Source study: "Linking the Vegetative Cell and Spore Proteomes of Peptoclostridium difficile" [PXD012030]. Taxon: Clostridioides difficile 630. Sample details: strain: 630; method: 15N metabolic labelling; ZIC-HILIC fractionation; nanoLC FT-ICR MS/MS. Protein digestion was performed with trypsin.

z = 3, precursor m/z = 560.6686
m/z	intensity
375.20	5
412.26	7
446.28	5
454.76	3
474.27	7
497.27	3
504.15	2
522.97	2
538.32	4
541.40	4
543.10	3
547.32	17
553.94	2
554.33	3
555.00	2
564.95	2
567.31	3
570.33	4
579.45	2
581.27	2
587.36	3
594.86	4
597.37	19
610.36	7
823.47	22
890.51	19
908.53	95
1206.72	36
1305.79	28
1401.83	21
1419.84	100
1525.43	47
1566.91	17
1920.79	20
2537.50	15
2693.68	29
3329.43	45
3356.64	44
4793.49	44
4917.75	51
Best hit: IFNVLGKPVDGKPAPK
Certainty: confident
Error: +4.1 ppm
Bonds covered: 8 of 15
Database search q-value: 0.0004
Taxon: Clostridioides difficile
Precursor neutral mass: 1678.984 Da
Assignments: 375.20 b3, 412.26 y4, 446.28 a4, 454.76 y9^2, 474.27 b4, 497.27 int(PVDGK), 538.32 y11-H2O^2, 547.32 y11^2, 555.00 p-NH3^3, 570.33 b5-NH3, 587.36 b5, 594.86 y12-H2O^2, 597.37 y6, 890.51 y9-H2O, 908.53 y9, 1206.72 y12, 1305.79 y13, 1401.83 y14-H2O, 1419.84 y14, 1566.91 y15